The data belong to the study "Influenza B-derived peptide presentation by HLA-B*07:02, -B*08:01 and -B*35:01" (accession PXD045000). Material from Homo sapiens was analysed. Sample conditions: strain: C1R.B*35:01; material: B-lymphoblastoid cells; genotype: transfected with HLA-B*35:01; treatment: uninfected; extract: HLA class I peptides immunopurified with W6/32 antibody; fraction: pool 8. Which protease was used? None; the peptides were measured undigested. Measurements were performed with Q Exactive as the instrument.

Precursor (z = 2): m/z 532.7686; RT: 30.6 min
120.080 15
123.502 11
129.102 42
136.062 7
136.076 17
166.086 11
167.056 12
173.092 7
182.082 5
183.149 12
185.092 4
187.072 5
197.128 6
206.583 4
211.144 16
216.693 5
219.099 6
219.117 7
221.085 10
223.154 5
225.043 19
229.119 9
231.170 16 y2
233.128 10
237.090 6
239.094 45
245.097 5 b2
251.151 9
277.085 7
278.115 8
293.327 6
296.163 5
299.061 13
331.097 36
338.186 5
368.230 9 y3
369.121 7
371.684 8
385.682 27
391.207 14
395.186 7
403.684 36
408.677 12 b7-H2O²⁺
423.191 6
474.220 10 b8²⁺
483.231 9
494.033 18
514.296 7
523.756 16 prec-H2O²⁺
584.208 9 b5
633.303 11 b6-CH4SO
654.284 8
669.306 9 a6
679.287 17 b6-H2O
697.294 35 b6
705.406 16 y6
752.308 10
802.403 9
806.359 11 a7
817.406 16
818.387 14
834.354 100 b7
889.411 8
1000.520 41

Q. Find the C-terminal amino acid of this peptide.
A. Residue: valine (V).

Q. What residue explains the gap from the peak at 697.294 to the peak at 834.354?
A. Between the peaks lies a gap of 137.060, matching histidine (H), for which the residue mass is 137.059.

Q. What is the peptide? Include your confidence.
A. M[+15.9949]PDHSIHLV
Certainty: 99%

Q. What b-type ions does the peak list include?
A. b2, b5, b6, b7 and b8.

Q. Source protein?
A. F-box/WD repeat-containing protein 2 (FBXW2, Q9UKT8), residues 440 to 448.

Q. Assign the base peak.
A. m/z 834.354 represents b7, namely the first 7 residues (MPDHSIH), charge 1+.

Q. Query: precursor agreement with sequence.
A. A theoretical m/z of 532.7633 puts the error at +9.9 ppm.